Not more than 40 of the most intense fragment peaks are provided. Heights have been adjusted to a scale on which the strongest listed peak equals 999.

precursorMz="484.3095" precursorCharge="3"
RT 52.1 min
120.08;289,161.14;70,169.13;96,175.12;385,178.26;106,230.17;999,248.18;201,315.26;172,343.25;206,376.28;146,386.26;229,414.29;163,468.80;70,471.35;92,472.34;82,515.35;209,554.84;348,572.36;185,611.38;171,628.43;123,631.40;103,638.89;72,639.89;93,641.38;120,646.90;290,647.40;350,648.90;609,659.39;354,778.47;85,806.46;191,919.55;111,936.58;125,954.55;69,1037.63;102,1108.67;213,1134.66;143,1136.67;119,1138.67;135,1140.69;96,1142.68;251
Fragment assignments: y(1) at 175.12, y(6) at 936.58, y(6)++ at 468.80, y(7) at 1037.63, y(8) at 1108.67, y(8)++ at 554.84, b(1) at 343.25, b(2) at 414.29, b(4) at 572.36, b(5) at 659.39, b(6) at 806.46, b(7) at 919.55, y(3)-NH3 at 628.43, b(5)-H2O at 641.38, a(1) at 315.26, a(5) at 631.40, a(6) at 778.47, internal LK(tmt) at 471.35, Imm-F at 120.08, tag ion at 230.17
Shortlist:
1. (tmt)-IATGSFLK(tmt)R (prob. 0.99)
Mass error: -0.5 ppm
Explained intensity: 56%
Backbone bonds with an ion: 8 of 8
Observed mass: 1449.907 Da

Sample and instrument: The biological source of the sample is Cricetulus griseus. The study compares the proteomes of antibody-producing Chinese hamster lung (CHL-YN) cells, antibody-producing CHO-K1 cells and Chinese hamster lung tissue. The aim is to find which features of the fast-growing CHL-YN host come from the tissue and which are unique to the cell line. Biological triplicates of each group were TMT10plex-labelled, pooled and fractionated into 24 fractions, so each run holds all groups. Conditions of this sample: tmt channels: CHO-K1-IgG cells, CHL-YN-IgG cells, lung tissue (triplicates); fraction: 23. Protease for the digest: trypsin. Instrument = Orbitrap Fusion Lumos; fragmentation = HCD.